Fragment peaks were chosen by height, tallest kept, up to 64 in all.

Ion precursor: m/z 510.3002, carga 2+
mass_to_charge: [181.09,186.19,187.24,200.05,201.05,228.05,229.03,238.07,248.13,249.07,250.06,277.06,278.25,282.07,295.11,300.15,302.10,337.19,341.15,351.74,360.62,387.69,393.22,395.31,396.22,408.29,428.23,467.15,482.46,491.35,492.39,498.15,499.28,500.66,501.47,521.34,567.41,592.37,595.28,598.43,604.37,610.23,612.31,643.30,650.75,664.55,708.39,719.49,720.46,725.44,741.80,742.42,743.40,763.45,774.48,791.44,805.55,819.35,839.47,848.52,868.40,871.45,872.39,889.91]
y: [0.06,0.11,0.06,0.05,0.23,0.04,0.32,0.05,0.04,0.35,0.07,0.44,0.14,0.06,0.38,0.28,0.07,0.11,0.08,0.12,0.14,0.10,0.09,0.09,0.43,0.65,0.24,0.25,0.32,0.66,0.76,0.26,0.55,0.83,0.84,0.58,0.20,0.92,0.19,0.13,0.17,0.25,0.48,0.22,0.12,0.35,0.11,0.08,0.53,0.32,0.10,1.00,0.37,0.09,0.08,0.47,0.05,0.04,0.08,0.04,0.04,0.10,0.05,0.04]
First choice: DLAQALINR(+6)
How sure: 99%
Also possible: none close
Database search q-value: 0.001 | Protein match: 28S rRNA (cytosine(4447)-C(5))-methyltransferase (NOP2, P46087) | Protein's organism: Homo sapiens | Order not shown by the fragments: D1-L2
Ions assigned: 592.37 [y5]; 501.47 [parent-H2O^2]; 408.29 [y3]; 521.34 [y4]; 499.28 [b5]; 720.46 [y6]; 612.31 [b6]; 791.44 [y7]; 396.22 [y7^2]; 295.11 [y2]; 725.44 [b7]; 229.03 [b2]; 300.15 [b3]; 428.23 [b4]; 201.05 [a2]; 595.28 [b6-NH3]; 360.62 [y6^2]; 708.39 [b7-NH3]; 774.48 [y7-NH3]; 839.47 [b8]; 181.09 [y1]; 282.07 [b3-H2O]

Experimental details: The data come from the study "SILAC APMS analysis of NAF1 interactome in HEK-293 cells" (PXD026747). Sample: Homo sapiens. The sample: strain: Flp-In T-REx 293; material: cells; time: 3 h induction. Digestion of the proteins employed trypsin. Instrument used: LTQ Orbitrap Elite. Expect fragment mass errors of up to 0.5 m/z.